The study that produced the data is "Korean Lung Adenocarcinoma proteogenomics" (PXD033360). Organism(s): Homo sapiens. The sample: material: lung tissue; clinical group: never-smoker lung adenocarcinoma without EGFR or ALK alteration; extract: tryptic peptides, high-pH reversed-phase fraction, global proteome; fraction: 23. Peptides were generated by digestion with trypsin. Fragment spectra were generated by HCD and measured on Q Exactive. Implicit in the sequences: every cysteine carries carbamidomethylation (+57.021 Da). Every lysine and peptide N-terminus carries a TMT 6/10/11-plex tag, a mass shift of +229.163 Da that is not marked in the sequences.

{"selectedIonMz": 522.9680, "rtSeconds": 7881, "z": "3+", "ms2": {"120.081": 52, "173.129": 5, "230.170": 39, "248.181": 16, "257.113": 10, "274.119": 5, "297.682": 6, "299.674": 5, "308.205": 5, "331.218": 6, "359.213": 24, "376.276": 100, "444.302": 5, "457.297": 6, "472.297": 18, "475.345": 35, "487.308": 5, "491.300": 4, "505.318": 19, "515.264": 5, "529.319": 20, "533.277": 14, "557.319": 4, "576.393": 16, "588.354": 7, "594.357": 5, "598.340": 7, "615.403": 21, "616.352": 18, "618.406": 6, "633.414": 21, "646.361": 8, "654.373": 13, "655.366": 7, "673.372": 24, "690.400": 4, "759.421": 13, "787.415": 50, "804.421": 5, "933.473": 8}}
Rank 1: ELGSGNFGTVK
Posterior probability: 0.99
Mods: only the fixed ones | Formula: C64[13C]8H117N15[15N]2O21 | Precursor error: +0.2 ppm | Backbone bonds with an ion: 10 of 10 | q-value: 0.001 | Organism: Homo sapiens | Neutral mass: 1565.882 Da | Stretches of unproven order: none
Labelled peaks: immonium F 120.081, cleaved tag 230.170, y4-H2O++ 308.205, a1+ 331.218, b1+ 359.213, y1+ 376.276, a2+ 444.302, b2+ 472.297, y2+ 475.345, b3+ 529.319, y3+ 576.393, a4+ 588.354, b4-H2O+ 598.340, y4-H2O+ 615.403, b4+ 616.352, y4+ 633.414, b5-H2O+ 655.366, b5+ 673.372, a6+ 759.421, b6+ 787.415